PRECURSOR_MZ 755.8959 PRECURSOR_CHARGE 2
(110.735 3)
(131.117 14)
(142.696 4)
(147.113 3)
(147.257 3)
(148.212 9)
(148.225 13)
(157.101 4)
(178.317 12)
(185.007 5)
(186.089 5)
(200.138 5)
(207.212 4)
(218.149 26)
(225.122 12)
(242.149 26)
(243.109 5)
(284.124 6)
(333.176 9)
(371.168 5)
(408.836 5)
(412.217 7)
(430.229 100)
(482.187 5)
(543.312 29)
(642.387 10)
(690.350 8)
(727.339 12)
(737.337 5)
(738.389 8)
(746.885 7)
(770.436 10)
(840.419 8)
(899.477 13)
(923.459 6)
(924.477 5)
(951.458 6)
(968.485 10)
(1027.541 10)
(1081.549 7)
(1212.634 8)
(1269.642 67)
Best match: LQGGQQEQVLPDAK
Conf.: 0.99
Mods: none | Elemental formula: C64H107N19O23 | Theoretical neutral mass: 1509.7787 Da | Precursor mass error: -1.0 ppm | Explained intensity: 76% | Cleavages seen: 11 of 13 | Order not fixed by the main ion series: L1-Q2, G4-Q5
Annotation: 147.11 [y1], 186.09 [internal QG], 200.14 [y2-H2O], 218.15 [y2], 225.12 [b2-NH3], 242.15 [b2], 243.11 [internal QGG], 284.12 [internal PDA], 333.18 [y3], 371.17 [internal QGGQ], 412.22 [y4-H2O], 430.23 [y4], 543.31 [y5], 642.39 [y6], 690.35 [y13-H2O(2+)], 746.89 [parent-H2O(2+)], 770.44 [y7], 899.48 [y8], 951.46 [b9-NH3], 968.49 [b9], 1027.54 [y9], 1081.55 [b10], 1212.63 [y11], 1269.64 [y12]

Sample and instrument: Species listed for the study: Yarrowia lipolytica and Rhodotorula toruloides. Sample conditions: strain: IFO0880; material: cells; method: label-free data-dependent acquisition, Orbitrap Fusion Lumos. For digestion, trypsin was used. Fragmentation = HCD.